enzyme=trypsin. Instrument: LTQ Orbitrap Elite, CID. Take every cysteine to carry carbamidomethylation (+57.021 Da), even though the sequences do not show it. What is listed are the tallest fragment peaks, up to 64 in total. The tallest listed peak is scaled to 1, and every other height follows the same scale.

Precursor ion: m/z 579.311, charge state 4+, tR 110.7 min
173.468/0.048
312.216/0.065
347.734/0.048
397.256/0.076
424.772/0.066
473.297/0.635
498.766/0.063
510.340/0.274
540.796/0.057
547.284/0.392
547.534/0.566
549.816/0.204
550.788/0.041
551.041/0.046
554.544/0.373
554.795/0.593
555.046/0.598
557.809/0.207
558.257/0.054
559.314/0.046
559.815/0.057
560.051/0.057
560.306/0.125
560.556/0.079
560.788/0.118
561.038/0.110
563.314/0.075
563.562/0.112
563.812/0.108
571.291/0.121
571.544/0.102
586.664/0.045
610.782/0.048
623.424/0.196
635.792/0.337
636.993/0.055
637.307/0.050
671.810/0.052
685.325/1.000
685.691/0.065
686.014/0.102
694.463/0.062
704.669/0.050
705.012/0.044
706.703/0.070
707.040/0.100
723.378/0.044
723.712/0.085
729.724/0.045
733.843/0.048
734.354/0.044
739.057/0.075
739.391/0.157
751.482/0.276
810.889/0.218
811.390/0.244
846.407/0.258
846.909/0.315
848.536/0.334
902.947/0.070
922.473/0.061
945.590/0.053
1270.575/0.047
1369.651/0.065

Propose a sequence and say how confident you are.
* VPVM[Oxidation]DTYRYEVPPGALLHLK [0.99]

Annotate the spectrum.
312.216  y5²⁺
347.734  y6²⁺
397.256  y3
424.772  y8²⁺
473.297  y9²⁺
510.340  y4
554.544  y19⁴⁺
554.795  y19⁴⁺ isotope
555.046  y19⁴⁺ 2nd isotope
558.257  b5
563.314  precursor-CH4SO⁴⁺
563.562  precursor-CH4SO⁴⁺ isotope
563.812  precursor-CH4SO⁴⁺ 2nd isotope
623.424  y5
635.792  b10²⁺
685.325  b11²⁺
685.691  b18³⁺
694.463  y6
706.703  y18³⁺
707.040  y18³⁺ isotope
723.378  b19³⁺
723.712  b19³⁺ isotope
739.057  y19³⁺
739.391  y19³⁺ isotope
751.482  y7
810.889  b14²⁺
811.390  b14²⁺ isotope
846.407  b15²⁺
846.909  b15²⁺ isotope
848.536  y8
902.947  b16²⁺
945.590  y9
1270.575  b10
1369.651  b11